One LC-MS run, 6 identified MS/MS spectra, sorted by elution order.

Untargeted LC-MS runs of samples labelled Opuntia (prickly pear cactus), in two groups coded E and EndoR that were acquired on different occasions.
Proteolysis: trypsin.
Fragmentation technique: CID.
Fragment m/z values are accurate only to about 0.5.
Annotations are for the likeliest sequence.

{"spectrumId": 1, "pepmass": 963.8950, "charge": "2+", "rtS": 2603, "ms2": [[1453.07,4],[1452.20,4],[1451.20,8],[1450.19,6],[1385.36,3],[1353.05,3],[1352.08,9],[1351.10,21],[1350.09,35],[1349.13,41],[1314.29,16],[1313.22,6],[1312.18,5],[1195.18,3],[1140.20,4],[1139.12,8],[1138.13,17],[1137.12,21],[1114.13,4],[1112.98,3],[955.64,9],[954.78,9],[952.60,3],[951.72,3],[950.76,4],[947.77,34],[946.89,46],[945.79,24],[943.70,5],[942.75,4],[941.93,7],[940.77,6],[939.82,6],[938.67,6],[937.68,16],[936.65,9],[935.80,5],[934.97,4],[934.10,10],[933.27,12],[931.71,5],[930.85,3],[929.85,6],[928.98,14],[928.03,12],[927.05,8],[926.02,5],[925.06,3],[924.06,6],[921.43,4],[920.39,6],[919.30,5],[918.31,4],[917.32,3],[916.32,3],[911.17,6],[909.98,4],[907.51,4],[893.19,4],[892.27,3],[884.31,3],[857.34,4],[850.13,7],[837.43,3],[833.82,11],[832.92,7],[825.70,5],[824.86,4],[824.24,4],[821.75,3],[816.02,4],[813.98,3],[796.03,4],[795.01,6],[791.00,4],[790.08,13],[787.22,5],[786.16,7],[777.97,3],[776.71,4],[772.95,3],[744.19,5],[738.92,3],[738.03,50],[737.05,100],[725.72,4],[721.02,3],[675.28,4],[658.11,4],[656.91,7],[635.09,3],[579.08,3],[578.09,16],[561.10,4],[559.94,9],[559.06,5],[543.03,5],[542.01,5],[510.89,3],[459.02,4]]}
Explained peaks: 635.09: y5, 795.01: y6 +C(cam), 926.02: y7 +M, 1137.12: y9 +PN, 1349.13: y11 +PD, 578.09: b5, 790.08: b7 +PD, 459.02: b4-H2O, 559.94: b5-H2O, 772.95: b7-NH3, 1114.13: b10-H2O, 954.78: prec-H2O²⁺, 955.64: prec-NH3²⁺, 579.08: b5 isotope, 791.00: b7 isotope, 1138.13: y9 isotope, 1350.09: y11 isotope
Putative IDs: {"TC(cam)SQTPDPNMC(cam)ESMLR": 0.99}

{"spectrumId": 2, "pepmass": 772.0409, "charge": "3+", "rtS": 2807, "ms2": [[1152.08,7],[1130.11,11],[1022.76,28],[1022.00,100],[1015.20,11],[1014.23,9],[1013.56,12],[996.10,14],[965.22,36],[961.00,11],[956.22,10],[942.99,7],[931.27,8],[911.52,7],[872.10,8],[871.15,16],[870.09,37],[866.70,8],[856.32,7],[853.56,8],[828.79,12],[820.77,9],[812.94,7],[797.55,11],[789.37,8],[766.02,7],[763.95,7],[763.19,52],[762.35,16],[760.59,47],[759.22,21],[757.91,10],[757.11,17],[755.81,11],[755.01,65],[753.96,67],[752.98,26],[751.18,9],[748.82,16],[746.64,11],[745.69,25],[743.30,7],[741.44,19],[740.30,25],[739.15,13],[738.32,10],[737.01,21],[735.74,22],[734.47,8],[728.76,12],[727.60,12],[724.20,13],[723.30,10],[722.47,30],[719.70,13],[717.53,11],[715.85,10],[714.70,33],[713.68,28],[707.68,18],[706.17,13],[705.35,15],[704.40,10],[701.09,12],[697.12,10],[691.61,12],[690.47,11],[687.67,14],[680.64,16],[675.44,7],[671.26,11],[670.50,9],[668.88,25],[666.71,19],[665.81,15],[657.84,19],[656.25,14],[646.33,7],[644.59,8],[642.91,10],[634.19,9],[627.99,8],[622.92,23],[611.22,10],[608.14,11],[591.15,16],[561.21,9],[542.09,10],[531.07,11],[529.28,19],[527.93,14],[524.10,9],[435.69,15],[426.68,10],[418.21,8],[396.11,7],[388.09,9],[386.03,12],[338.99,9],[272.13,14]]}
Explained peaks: 272.13: y2 +PR, 386.03: y3 +N, 870.09: y8, 743.30: y20³⁺, 704.40: b6, 665.81: b12²⁺, 965.22: b18²⁺, 1022.00: b19²⁺ +N, 871.15: y8 isotope
Putative IDs: {"SRPSLYPDVDLSNPDSNANPR": 0.99}

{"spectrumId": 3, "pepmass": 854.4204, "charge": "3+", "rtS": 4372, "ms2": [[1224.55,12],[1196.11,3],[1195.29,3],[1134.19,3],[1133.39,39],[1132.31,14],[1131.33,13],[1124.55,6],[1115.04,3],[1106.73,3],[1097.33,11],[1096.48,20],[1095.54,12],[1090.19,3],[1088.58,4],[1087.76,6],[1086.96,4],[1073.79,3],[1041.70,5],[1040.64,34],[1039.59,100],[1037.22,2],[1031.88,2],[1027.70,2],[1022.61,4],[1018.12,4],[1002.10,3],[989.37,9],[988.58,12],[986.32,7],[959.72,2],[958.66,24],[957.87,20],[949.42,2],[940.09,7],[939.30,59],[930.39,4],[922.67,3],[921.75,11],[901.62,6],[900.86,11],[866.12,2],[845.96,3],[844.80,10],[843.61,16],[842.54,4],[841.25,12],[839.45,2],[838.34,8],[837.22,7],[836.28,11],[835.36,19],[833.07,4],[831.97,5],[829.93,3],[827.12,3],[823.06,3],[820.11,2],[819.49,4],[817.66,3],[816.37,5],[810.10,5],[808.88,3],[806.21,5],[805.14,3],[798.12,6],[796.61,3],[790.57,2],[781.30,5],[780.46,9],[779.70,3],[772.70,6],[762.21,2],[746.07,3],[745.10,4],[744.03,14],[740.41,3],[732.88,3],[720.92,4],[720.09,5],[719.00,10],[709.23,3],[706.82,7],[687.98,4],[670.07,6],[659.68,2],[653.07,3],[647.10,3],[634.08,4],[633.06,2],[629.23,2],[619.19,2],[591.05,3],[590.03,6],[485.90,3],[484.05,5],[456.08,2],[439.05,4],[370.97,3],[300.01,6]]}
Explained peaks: 780.46: y12²⁺, 900.86: y14²⁺ +IQ, 957.87: y15²⁺ +N, 1039.59: y16²⁺ +Y, 1096.48: y17²⁺ +L, 1224.55: y20²⁺ +GEA, 921.75: b15²⁺, 835.36: y13-H2O²⁺
Putative IDs: {"LGEALYNIQFEQHWLEAQTDR": 0.99}

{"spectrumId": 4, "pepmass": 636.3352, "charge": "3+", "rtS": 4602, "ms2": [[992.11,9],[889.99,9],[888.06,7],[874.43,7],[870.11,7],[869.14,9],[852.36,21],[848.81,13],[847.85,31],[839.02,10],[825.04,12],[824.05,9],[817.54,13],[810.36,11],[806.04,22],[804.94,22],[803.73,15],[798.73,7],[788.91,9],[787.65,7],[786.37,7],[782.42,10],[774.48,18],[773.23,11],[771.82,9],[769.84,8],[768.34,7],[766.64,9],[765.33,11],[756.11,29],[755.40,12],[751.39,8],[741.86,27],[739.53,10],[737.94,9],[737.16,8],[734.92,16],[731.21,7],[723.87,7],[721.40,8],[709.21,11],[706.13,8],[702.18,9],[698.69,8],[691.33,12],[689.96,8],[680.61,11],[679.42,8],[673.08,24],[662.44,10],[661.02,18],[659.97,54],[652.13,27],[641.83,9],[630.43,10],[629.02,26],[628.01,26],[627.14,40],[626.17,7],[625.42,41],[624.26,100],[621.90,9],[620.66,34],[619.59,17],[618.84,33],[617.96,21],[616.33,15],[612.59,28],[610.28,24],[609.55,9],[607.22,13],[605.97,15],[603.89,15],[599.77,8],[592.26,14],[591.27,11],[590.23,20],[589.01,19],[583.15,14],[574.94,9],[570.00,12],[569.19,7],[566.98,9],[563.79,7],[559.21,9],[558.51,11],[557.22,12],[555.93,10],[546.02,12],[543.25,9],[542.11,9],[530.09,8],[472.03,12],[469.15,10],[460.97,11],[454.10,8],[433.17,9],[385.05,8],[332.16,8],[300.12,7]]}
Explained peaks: 332.16: y4, 460.97: y9²⁺, 609.55: y12²⁺ +PLS, 766.64: y15²⁺ +EAN, 847.85: y16²⁺ +Y, 624.26: b11²⁺, 659.97: b12²⁺ +A, 824.05: b15²⁺ +EQA
Putative IDs: {"LVYEANPLSFIAEQAGGK": 0.99}

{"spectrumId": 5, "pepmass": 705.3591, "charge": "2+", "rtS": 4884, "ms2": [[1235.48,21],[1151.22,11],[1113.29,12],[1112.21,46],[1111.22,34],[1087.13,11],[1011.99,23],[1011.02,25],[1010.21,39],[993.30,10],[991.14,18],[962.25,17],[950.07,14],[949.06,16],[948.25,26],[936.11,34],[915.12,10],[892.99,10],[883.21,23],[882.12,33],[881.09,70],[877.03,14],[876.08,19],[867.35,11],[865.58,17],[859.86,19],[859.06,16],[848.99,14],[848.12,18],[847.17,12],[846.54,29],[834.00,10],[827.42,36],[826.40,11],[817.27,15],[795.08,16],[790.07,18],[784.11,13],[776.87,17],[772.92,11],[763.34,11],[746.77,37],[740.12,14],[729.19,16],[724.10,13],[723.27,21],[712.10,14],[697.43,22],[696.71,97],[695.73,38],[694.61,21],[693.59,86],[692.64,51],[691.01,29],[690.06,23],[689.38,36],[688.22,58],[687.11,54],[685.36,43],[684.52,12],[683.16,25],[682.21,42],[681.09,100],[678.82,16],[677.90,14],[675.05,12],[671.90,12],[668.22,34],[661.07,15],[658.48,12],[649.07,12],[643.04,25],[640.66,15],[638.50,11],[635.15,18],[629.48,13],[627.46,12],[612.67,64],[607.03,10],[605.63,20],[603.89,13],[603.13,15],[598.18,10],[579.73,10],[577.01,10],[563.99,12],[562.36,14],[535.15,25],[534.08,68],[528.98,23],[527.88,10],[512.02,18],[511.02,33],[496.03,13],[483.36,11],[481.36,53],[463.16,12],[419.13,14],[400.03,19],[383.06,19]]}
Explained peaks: 419.13: y3 +LMR, 534.08: y4 +D, 681.09: y5 +F, 881.09: y7 +SL, 1010.21: y8 +E, 1111.22: y9 +T, 612.67: y10²⁺ +L, 400.03: b4, 528.98: b5 +E, 729.19: b7 +SL, 991.14: b9 +FD, 511.02: b5-H2O, 712.10: b7-NH3, 535.15: y4 isotope, 682.21: y5 isotope, 882.12: y7 isotope, 1011.02: y8 isotope
Putative IDs: {"ANLTESLFDLMR": 0.99}

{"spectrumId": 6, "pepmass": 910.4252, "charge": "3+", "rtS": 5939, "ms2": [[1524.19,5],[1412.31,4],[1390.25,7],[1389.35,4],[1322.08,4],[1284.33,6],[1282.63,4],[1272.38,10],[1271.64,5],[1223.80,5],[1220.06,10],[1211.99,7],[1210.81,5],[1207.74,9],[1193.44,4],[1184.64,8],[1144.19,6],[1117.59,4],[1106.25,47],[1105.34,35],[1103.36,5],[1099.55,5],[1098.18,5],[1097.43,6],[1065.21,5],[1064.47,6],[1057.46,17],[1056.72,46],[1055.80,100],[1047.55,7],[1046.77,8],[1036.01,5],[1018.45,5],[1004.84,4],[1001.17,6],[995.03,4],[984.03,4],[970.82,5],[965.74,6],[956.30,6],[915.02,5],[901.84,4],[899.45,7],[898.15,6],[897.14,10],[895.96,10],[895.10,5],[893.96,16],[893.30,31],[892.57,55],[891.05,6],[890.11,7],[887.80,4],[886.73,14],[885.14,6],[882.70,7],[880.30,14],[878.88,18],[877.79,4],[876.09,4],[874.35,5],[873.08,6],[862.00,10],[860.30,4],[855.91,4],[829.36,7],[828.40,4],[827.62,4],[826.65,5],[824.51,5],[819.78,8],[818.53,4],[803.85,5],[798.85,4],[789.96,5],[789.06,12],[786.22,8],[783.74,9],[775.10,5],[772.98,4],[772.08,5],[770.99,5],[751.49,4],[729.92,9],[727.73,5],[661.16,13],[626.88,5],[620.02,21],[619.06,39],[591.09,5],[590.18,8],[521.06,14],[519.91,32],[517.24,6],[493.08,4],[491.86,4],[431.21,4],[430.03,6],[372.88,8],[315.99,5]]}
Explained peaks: 590.18: y6, 661.16: y7 +A, 789.06: y8 +Q, 1055.80: y20²⁺, 1105.34: y21²⁺ +V, 1207.74: y23²⁺ +GF, 315.99: b3 +(pyro)-QFG, 372.88: b4 +G, 519.91: b5 +F, 619.06: b6 +V, 1412.31: b13, 1220.06: b23²⁺, 1046.77: y20-H2O²⁺, 521.06: b5 isotope, 789.96: y8 isotope
Putative IDs: {"(pyro)-QFGGFVSDYEVAEEASQLQADLAGSK": 0.90}